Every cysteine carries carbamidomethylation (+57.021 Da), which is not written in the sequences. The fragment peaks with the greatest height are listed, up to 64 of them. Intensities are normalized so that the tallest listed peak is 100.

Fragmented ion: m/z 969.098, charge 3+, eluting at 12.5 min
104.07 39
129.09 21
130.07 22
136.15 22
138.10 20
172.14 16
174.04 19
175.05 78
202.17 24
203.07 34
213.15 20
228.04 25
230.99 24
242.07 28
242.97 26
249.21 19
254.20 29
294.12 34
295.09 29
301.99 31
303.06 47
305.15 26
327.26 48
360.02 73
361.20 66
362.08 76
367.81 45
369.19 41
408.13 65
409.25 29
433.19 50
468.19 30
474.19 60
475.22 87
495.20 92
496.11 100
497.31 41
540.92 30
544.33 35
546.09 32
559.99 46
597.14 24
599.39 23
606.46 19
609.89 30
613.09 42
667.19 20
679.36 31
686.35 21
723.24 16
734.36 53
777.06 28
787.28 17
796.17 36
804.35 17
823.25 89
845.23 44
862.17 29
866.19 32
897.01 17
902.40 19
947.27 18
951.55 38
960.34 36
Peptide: MADDLDFETGDAGASATFPMQCSALRK
Confidence in the match: 0.90
Mods: only the fixed ones; Matched intensity: 17%; Cleavages seen: 4 of 26; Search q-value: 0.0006; Precursor neutral mass: 2904.272 Da
Matched peaks:
| m/z | ion |
|---|---|
| 175.05 | a2 |
| 734.36 | y6 |
| 433.19 | b4 |
| 303.06 | y2 |
| 104.07 | M immonium |
| 203.07 | b2 |
| 546.09 | b5 or y9(2+) |
| 130.07 | y1-17 |
| 129.09 | y1-18 |
| 897.01 | y17-18(2+) |

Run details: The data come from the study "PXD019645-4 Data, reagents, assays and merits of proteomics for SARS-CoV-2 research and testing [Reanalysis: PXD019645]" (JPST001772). The sample was digested using trypsin. Acquisition instrument: Orbitrap Fusion Lumos. Fragments were measured at unit resolution, so match them within 0.5 m/z.